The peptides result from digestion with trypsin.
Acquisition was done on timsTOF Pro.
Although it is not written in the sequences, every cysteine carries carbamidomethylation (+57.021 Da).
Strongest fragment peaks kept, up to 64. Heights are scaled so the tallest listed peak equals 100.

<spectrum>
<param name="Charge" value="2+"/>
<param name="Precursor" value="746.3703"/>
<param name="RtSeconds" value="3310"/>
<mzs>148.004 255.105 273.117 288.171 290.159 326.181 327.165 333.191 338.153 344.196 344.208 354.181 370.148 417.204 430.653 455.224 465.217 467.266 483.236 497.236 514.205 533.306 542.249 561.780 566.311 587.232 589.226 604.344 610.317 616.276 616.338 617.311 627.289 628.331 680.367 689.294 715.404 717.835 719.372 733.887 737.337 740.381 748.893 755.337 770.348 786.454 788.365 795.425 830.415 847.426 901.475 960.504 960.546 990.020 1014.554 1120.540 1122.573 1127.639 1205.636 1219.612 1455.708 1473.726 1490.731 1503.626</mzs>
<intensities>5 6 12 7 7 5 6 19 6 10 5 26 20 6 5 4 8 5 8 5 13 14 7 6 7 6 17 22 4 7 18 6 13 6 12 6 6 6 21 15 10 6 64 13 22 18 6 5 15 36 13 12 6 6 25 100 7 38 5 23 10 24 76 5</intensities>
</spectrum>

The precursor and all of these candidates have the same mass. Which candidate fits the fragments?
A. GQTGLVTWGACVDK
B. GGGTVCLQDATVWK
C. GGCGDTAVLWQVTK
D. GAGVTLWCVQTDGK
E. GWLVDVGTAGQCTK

The answer is B, GGGTVCLQDATVWK. Series b and y, matched ions: 0 for A, 10 for B, 0 for C, 1 for D and 0 for E.

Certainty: secure
Peak annotations:
255.11,b(4)-H2O
273.12,b(4)
333.19,y(2)
354.18,b(5)-H2O
514.21,b(6)-H2O
533.31,y(4)
604.34,y(5)
610.32,y(10)^2+
627.29,b(7)-H2O
719.37,y(6)
755.34,b(8)-H2O
847.43,y(7)
960.50,y(8)
1120.54,y(9)
1219.61,y(10)